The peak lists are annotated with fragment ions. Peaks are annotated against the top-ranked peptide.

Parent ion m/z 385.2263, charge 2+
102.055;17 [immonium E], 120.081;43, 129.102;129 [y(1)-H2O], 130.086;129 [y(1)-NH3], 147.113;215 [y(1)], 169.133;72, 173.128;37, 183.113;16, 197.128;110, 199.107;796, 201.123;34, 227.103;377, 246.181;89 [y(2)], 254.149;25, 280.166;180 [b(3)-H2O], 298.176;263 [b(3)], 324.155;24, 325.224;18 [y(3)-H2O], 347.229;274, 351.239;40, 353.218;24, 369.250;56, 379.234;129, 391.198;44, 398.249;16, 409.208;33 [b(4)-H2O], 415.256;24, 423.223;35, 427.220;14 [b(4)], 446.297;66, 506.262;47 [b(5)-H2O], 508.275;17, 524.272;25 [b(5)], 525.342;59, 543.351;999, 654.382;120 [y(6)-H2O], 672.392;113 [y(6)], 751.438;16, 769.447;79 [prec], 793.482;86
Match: PSLEPVK (80%); EPVPVTK (15%)

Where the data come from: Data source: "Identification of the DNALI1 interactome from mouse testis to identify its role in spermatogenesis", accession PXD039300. Taxonomy: Mus musculus. Recorded for this sample: material: testis; genotype: wild type; treatment: anti-DNALI1 immunoprecipitation; extract: anti-DNALI1 immunoprecipitate; method: Orbitrap Fusion HCD DDA. The enzyme used for digestion was trypsin. The peak lists were processed by MaxQuant, which moves fragments of known charge to their 1+ m/z.